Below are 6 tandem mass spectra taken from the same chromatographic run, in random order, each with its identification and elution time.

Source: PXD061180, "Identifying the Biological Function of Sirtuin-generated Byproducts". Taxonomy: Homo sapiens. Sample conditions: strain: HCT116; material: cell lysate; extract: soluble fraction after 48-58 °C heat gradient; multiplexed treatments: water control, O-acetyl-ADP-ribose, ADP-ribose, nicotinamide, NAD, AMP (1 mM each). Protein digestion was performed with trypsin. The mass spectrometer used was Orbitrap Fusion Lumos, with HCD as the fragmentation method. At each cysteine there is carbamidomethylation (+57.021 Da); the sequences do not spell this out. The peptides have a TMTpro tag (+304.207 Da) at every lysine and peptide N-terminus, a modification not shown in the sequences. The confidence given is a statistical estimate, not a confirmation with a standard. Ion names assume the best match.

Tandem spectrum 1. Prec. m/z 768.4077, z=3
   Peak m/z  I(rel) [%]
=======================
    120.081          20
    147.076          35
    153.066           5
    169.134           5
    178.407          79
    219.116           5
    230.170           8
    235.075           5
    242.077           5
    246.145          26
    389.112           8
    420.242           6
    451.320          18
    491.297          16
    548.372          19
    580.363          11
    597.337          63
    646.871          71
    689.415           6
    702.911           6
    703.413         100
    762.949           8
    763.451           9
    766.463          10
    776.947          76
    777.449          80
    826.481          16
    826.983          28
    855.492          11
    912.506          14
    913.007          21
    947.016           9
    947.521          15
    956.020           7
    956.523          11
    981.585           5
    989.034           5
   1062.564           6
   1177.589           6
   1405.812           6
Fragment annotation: 147.076 (y1), 246.145 (y2), 420.242 (b1), 981.585 (b3), 491.297 (b3^2), 597.337 (b5^2), 646.871 (b6^2), 1405.812 (b7), 703.413 (b7^2), 776.947 (b8^2), 826.481 (b9^2), 912.506 (b11^2), 956.020 (b12^2), 947.016 (b12-18^2), 235.075 (int(SM[Oxidation])), 120.081 (imm. F), 777.449 (b8^2 13C), 826.983 (b9^2 13C), 913.007 (b11^2 13C), 947.521 (b12-18^2 13C), 956.523 (b12^2 13C)
Peptide matches: {"DKEPDVLFVGDSM[Oxidation]VQ": "99%"}
Recorded at 58.0 min

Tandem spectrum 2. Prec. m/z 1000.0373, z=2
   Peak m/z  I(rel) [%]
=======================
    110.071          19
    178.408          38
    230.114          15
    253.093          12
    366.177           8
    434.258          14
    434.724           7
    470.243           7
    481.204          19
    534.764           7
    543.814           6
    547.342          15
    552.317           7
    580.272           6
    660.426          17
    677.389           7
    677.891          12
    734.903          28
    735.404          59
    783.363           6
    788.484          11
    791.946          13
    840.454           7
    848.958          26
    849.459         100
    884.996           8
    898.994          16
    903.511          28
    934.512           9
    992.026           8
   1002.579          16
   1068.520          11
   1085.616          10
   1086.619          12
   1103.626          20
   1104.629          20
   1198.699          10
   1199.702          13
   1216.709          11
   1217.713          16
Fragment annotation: 783.363 (y7), 434.258 (b1), 547.342 (b2), 660.426 (b3), 788.484 (b4), 903.511 (b5), 1002.579 (b6), 1103.626 (b7), 1216.709 (b8), 677.389 (b9^2), 734.903 (b10^2), 848.958 (b12^2), 1085.616 (b7-18), 1198.699 (b8-18), 253.093 (int(HD)), 366.177 (int(LHD)), 481.204 (int(HDLD)), 110.071 (imm. H), 677.891 (b9^2 13C), 1086.619 (b7-18 13C), 1104.629 (b7 13C), 1199.702 (b8-18 13C), 1217.713 (b8 13C)
Peptide matches: {"EIIQDVTLHDLDVAN": "99%"}
Recorded at 77.3 min

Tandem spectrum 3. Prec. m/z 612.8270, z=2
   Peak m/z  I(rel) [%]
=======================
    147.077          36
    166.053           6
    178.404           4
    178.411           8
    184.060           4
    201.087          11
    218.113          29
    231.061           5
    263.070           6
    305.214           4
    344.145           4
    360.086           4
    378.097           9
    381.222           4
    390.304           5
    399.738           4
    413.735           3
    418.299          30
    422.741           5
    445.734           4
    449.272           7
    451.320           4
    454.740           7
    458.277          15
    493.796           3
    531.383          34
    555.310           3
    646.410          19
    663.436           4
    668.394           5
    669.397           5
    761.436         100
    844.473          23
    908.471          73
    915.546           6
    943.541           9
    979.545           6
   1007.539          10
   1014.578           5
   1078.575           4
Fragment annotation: 147.077 (y1), 218.113 (y2), 418.299 (b1), 531.383 (b2), 646.410 (b3), 761.436 (b4), 908.471 (b5), 1007.539 (b6), 1078.575 (b7), 201.087 (y2-17), 844.473 (b5-64), 943.541 (b6-64), 1014.578 (b7-64), 390.304 (a1), 979.545 (a6), 231.061 (int(DD)), 263.070 (int(DM[Oxidation])), 344.145 (int(IDD)), 378.097 (int(DDM[Oxidation])), 305.214 (cleaved tag)
Peptide matches: {"LIDDM[Oxidation]VAQ": "99%"}
Recorded at 31.4 min

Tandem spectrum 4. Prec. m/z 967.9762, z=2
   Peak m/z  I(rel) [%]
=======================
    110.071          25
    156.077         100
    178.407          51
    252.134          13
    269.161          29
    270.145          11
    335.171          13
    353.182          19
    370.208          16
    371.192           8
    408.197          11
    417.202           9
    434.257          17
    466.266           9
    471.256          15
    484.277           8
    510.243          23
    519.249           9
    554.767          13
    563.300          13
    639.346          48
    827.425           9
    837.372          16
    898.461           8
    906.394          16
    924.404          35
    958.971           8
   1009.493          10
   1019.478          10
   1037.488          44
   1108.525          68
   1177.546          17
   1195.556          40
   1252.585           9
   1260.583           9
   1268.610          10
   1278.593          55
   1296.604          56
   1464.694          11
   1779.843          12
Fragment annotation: 156.077 (y1), 269.161 (y2), 370.208 (y3), 471.256 (y4), 639.346 (y6), 827.425 (y8), 898.461 (y9), 434.257 (b1), 563.300 (b2), 837.372 (b5), 924.404 (b6), 1037.488 (b7), 1108.525 (b8), 1195.556 (b9), 1296.604 (b10), 1464.694 (b12), 906.394 (b6-18), 1019.478 (b7-18), 1177.546 (b9-18), 1278.593 (b10-18), 1009.493 (a7), 1268.610 (a10), 958.971 (precursor-18^2), 252.134 (int(TPA-18)), 270.145 (int(TPA)), 371.192 (int(TPAT)), 484.277 (int(PATTL)), 110.071 (imm. H)
Peptide matches: {"EEGGCSLASTPATTLH": "99%"}
Recorded at 19.8 min

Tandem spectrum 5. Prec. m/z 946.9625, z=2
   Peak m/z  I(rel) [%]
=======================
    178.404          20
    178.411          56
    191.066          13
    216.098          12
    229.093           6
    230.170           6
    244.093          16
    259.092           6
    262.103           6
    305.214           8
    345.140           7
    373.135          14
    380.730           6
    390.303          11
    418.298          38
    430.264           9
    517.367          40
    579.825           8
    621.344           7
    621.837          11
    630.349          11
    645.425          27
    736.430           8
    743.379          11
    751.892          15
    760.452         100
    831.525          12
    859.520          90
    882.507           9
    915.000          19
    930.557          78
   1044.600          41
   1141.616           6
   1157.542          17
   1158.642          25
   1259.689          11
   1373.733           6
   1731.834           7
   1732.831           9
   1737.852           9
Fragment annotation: 191.066 (y2), 262.103 (y3), 418.298 (b1), 517.367 (b2), 645.425 (b3), 760.452 (b4), 859.520 (b5), 930.557 (b6), 1044.600 (b7), 1158.642 (b8), 1259.689 (b9), 1373.733 (b10), 244.093 (y3-18), 373.135 (y4-18), 1141.616 (b8-17), 390.303 (a1), 831.525 (a5), 216.098 (int(NT)), 229.093 (int(NN)), 259.092 (int(EE)), 345.140 (int(TNE)), 305.214 (cleaved tag)
Peptide matches: {"LVQDVANNTNEEAGD": "99%"}
Recorded at 28.1 min

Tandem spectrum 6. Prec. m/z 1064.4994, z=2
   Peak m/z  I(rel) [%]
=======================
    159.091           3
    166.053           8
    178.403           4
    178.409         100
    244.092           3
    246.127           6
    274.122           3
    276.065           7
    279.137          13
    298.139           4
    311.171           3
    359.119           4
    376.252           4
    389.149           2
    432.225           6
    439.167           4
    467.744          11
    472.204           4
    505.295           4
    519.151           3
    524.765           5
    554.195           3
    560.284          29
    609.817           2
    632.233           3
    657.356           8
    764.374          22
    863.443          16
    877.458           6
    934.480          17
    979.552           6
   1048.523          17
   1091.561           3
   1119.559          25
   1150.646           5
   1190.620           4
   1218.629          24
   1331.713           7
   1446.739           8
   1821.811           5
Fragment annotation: 166.053 (y1), 279.137 (y2), 439.167 (y3), 554.195 (y4), 376.252 (b1), 505.295 (b2), 764.374 (b5), 863.443 (b6), 934.480 (b7), 1048.523 (b8), 1119.559 (b9), 1218.629 (b10), 1331.713 (b11), 1446.739 (b12), 1091.561 (a9), 244.092 (int(DGA)), 246.127 (int(CI-28)), 274.122 (int(CI)), 276.065 (int(DC)), 359.119 (int(DGAD)), 389.149 (int(DCI))
Peptide matches: {"AEGSDVANAVLDGADCIM[Oxidation]": "99%"}
Recorded at 60.3 min